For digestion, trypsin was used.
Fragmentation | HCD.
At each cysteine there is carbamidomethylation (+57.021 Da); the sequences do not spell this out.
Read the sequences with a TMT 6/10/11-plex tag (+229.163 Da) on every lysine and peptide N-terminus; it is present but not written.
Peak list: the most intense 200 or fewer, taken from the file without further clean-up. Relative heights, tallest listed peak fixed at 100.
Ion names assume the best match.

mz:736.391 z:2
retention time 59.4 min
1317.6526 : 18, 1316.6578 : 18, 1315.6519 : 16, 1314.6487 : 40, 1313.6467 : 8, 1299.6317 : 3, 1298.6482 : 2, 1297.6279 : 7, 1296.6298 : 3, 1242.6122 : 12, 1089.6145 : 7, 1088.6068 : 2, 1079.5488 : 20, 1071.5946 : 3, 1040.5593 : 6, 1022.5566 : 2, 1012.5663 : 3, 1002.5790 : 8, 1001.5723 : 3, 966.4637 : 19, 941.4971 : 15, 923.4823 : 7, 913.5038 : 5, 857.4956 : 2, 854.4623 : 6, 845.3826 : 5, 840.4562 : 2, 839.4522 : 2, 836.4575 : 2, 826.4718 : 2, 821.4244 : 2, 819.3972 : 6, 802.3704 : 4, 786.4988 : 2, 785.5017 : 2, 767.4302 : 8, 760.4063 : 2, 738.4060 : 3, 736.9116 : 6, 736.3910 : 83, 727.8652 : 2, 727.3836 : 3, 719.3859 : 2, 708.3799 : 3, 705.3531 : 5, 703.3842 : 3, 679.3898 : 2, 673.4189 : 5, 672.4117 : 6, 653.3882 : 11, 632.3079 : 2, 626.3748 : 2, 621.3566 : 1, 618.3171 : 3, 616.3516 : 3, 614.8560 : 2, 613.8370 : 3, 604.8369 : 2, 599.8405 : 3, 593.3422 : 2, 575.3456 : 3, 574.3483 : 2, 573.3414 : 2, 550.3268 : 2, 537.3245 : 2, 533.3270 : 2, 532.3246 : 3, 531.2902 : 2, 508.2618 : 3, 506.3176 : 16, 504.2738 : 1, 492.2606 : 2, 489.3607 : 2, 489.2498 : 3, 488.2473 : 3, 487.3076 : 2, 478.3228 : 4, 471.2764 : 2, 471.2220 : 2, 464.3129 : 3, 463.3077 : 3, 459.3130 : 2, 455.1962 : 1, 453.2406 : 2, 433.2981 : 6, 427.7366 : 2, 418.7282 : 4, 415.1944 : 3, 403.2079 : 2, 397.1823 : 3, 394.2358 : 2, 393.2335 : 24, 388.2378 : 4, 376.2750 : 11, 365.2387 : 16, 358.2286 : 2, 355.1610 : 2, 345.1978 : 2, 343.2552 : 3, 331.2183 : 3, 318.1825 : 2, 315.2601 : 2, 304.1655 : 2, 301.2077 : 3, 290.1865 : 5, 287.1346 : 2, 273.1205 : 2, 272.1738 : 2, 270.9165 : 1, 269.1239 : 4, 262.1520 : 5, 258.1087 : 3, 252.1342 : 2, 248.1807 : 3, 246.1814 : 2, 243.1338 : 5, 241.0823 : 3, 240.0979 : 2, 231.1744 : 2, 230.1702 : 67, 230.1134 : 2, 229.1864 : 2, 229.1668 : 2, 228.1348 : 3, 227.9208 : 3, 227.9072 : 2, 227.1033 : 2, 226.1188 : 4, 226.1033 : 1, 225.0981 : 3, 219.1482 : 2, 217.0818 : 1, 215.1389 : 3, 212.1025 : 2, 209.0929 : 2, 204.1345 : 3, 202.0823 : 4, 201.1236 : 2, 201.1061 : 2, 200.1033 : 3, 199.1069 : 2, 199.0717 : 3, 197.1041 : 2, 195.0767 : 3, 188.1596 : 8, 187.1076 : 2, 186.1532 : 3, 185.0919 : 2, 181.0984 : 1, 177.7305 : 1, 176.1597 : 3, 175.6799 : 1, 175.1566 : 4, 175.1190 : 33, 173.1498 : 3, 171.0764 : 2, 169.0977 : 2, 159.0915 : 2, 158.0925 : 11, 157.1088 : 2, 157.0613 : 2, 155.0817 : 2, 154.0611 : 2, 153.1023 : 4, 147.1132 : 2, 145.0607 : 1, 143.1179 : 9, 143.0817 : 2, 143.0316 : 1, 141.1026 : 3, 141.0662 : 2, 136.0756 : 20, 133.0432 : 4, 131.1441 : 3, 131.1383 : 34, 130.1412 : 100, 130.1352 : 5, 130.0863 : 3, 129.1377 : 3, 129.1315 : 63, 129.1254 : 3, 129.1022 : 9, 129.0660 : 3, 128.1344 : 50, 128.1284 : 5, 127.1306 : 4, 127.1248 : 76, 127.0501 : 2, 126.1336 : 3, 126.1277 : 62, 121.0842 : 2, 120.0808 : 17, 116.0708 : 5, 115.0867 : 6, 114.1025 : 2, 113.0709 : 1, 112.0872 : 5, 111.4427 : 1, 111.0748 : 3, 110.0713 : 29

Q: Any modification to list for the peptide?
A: No reportable modification.

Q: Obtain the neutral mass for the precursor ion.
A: The calculation (m/z − 1.00728) × 2 returns 1470.767 Da.

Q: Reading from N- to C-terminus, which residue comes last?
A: Residue: arginine (R).

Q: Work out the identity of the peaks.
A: 175.12 (y1) | 304.17 (y2) | 531.29 (y4) | 618.32 (y5) | 705.35 (y6) | 819.40 (y7) | 966.46 (y8) | 1079.55 (y9) | 393.23 (b1) | 506.32 (b2) | 653.39 (b3) | 767.43 (b4) | 854.46 (b5) | 941.50 (b6) | 1040.56 (b7) | 157.11 (y1-18) | 158.09 (y1-17) | 287.13 (y2-17) | 415.19 (y3-17) | 802.37 (y7-17) | 836.46 (b5-18) | 923.48 (b6-18) | 1022.56 (b7-18) | 365.24 (a1) | 478.32 (a2) | 826.47 (a5) | 913.50 (a6) | 1012.57 (a7) | 727.38 (precursor-18^2) | 736.39 (precursor^2) | 112.09 (immonium R-17) | 120.08 (immonium F) | 136.08 (immonium Y) | 230.17 (tag ion) | 126.13 (tag reporter) | 126.13 (tag reporter) | 127.12 (tag reporter) | 127.13 (tag reporter) | 128.13 (tag reporter) | 128.13 (tag reporter) | 129.13 (tag reporter) | 129.13 (tag reporter) | 129.14 (tag reporter) | 130.14 (tag reporter) | 130.14 (tag reporter) | 131.14 (tag reporter) | 131.14 (tag reporter) | 121.08 (immonium F 13C) | 231.17 (tag ion 13C) | 394.24 (b1 13C)

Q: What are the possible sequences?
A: YIFNSSVQER
Confidence in the match: 99%

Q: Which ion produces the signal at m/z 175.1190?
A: The peak at m/z 175.1190 is the ion y1, which here means the last residue (R), charge 1+.

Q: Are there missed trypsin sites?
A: No.

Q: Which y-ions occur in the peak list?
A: y1, y2, y4, y5, y6, y7, y8 and y9.

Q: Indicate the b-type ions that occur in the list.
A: b1, b2, b3, b4, b5, b6 and b7.